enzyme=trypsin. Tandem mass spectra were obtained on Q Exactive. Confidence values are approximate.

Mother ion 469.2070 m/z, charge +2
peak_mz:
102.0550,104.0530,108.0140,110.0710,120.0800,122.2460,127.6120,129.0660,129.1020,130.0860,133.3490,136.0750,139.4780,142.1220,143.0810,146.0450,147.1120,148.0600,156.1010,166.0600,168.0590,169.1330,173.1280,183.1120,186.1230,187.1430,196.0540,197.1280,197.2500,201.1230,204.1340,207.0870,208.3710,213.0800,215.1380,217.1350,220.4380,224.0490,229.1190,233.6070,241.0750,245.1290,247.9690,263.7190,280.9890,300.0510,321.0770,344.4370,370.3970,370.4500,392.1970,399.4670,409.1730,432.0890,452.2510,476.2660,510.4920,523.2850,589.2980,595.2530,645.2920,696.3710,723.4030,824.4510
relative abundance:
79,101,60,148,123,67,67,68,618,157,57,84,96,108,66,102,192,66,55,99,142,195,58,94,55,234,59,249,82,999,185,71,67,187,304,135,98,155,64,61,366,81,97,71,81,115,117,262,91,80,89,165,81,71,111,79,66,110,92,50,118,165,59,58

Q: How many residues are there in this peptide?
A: It contains 7 residues.

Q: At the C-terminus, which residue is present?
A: It is lysine (K).

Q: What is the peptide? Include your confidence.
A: DINWDM(ox)K (near certain, 99%)

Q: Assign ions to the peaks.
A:
* 201.1230 = a2+
* 129.1020 = y1-H2O+
* 147.1120 = y1+
* 130.0860 = y1-NH3+
* 104.0530 = imm(M)
* 409.1730 = y3+
* 229.1190 = b2+
* 595.2530 = y4+

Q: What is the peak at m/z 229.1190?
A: m/z 229.1190 is labelled b2+, which refers to the first 2 residues (DI), charge 1+.

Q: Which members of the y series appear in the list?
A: y1, y3 and y4.

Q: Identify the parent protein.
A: Valine--tRNA ligase (valS, Q8XCB3, Escherichia coli), residues 627 to 633.